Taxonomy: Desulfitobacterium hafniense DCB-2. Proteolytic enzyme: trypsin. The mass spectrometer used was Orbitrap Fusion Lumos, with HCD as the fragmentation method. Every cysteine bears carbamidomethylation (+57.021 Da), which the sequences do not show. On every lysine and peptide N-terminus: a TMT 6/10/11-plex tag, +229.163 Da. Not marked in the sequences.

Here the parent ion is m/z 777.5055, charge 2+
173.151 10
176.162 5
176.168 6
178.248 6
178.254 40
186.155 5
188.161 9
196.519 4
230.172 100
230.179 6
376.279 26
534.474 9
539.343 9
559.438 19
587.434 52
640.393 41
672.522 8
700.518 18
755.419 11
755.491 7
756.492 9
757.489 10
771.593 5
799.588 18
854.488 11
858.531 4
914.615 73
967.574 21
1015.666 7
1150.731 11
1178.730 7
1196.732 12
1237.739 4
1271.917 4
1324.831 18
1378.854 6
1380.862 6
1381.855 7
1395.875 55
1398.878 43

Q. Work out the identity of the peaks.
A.
230.172	tag ion
376.279	y1
539.343	y2
559.438	a1
587.434	b1
640.393	y3
672.522	a2
700.518	b2
755.419	y4
771.593	a3
799.588	b3
854.488	y5
914.615	b4
967.574	y6
1015.666	b5
1150.731	a6
1178.730	b6

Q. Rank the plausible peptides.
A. KIVDTYK
Probability: 0.99

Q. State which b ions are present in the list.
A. b1, b2, b3, b4, b5 and b6.

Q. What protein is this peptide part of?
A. site-specific DNA-methyltransferase (adenine-specific) (Dhaf_3954, B8FSH9), residues 432 to 438.

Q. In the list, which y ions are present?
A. y1, y2, y3, y4, y5 and y6.